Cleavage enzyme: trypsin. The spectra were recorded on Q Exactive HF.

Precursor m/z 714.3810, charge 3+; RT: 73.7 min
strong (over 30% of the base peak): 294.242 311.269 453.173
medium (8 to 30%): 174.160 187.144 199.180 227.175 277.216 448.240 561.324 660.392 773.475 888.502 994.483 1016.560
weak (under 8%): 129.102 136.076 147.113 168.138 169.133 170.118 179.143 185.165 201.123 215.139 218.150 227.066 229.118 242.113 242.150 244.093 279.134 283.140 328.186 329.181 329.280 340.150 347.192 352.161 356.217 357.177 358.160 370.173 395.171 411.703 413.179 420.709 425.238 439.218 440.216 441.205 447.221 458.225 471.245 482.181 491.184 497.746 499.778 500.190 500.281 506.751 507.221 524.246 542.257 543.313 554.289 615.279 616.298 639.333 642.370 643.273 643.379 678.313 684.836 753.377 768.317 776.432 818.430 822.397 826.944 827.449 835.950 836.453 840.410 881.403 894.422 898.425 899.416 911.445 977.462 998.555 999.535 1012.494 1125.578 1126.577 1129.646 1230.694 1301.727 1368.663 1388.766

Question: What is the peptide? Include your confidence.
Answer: LLEDPANSATLQDLVLTEAK
Conf.: very high, 99%
Alternative assignments: none found

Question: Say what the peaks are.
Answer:
ion	m/z
y1	147.11
y2	218.15
y3	347.19
y4	448.24
y5	561.32
y6	660.39
y7	773.48
y8	888.50
y9	1016.56
y10	1129.65
y11	1230.69
y12	1301.73
y13	1388.77
y16 2+	835.95
b2	227.18
b3	356.22
b4	471.25
b6	639.33
b7	753.38
b8	840.41
b9	911.45
b10	1012.49
b11	1125.58
b13	1368.66
y1-H2O	129.10
y2-NH3	201.12
y3-H2O	329.18
y5-H2O	543.31
y9-H2O	998.56
y9-NH3	999.54
y9-H2O 2+	499.78
y16-H2O 2+	826.94
b8-H2O	822.40
b9-NH3	894.42
b10-H2O	994.48
a2	199.18
internal TL-CO	187.14
internal TL	215.14
internal DL	229.12
internal LQ	242.15
internal QD	244.09
internal PAN	283.14
internal DLV	328.19
internal LED-H2O	340.15
internal LQD	357.18
internal LED	358.16
internal PANS	370.17
internal TLQD	458.23
internal PANSAT	542.26
y9-H2O 2+ 13C	500.28
y16-H2O 2+ 13C	827.45
y16 2+ 13C	836.45
b11 13C	1126.58

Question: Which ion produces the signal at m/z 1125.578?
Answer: The peak at m/z 1125.578 is b11: the first 11 residues (LLEDPANSATL), charge 1+.

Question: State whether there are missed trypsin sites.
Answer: It has none.

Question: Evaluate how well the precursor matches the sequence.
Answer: Taking 714.3827 as the calculated m/z, the error equals -2.4 ppm.